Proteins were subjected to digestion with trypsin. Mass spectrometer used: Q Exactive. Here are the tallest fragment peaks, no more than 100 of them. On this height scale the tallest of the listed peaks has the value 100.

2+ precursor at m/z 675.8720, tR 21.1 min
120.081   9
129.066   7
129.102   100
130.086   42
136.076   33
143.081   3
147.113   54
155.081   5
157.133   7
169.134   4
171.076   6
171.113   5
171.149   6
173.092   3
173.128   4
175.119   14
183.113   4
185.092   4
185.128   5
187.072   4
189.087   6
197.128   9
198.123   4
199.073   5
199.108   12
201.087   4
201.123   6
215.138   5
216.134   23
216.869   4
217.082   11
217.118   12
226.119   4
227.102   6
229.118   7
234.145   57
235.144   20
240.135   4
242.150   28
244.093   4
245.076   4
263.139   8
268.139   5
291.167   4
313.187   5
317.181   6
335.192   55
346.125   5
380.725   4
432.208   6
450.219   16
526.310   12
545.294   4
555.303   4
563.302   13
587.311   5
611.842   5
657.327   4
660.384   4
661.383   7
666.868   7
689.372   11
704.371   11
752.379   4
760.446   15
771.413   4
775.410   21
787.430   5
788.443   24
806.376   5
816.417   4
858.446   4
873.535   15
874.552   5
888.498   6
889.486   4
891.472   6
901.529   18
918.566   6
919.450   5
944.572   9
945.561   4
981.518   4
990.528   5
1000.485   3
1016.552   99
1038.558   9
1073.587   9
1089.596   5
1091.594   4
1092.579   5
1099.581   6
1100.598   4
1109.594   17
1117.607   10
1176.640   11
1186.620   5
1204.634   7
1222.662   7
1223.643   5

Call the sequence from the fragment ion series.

The 2+ precursor at m/z 675.8720 corresponds to a neutral mass of 1349.729 Da.

y series, C-terminal end first, starting from the mass of water plus a proton (19.018):
y1 147.113: +128.095 = K
y2 234.145: +87.032 = S
y3 335.192: +101.047 = T
y4 450.219: +115.027 = D
y5 563.302: +113.083 = L/I
y ion 1038.558: +475.256 = an unresolved gap
y ion 1109.594: +71.036 = A
The gap from the last y ion to the whole peptide (MH+) is 241.14, which corresponds to a gap that could be L/I + Q

Start at 1.007 (a proton) and follow the b series from the N-terminus:
b ion 129.066: +128.059 = a gap that could be Q, or A + G
b ion 242.150: +113.084 = L/I
b ion 313.187: +71.037 = A
b ion 526.310: +213.123 = a gap that could be G + R, or N + V
b ion 689.372: +163.062 = Y
b ion 788.443: +99.071 = V
b ion 901.529: +113.086 = L/I
b ion 1016.552: +115.023 = D
b ion 1117.607: +101.055 = T
b ion 1204.634: +87.027 = S
Beyond the last b ion, up to the whole peptide (MH+, less water): 128.09 = K

Putting the steps together: [gap 128.059]LA[gap 213.123]YVLDTSK. This is not a full sequence. L is written for L/I.

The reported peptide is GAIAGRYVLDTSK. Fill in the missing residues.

128.059: GA, 128.059 by calculation
213.123: GR, 213.123 by calculation
Calculated mass 1349.730 Da; observed 1349.729 Da.

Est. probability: 99%
Explained peaks:
129.066	b2
129.102	y1-H2O
130.086	y1-NH3
136.076	Imm-Y
147.113	y1
157.133	int(AI-CO)
171.076	int(TS-H2O)
185.128	int(AI)
189.087	int(TS)
199.073	int(DT-H2O)
201.123	int(LD-CO)
216.134	y2-H2O
217.082	int(DT)
217.118	y2-NH3
229.118	int(LD)
234.145	y2
235.144	int(YV-CO)
242.150	b3
263.139	int(YV)
313.187	b4
317.181	y3-H2O
335.192	y3
432.208	y4-H2O
450.219	y4
526.310	b6
545.294	y5-H2O
555.303	y10(2+)
563.302	y5
611.842	y11(2+)
666.868	prec-H2O(2+)
689.372	b7
760.446	a8
771.413	b8-NH3
788.443	b8
873.535	a9
901.529	b9
1016.552	b10
1038.558	y9
1091.594	y10-H2O
1092.579	y10-NH3
1099.581	b11-H2O
1109.594	y10
1117.607	b11
1176.640	a12
1186.620	b12-H2O
1204.634	b12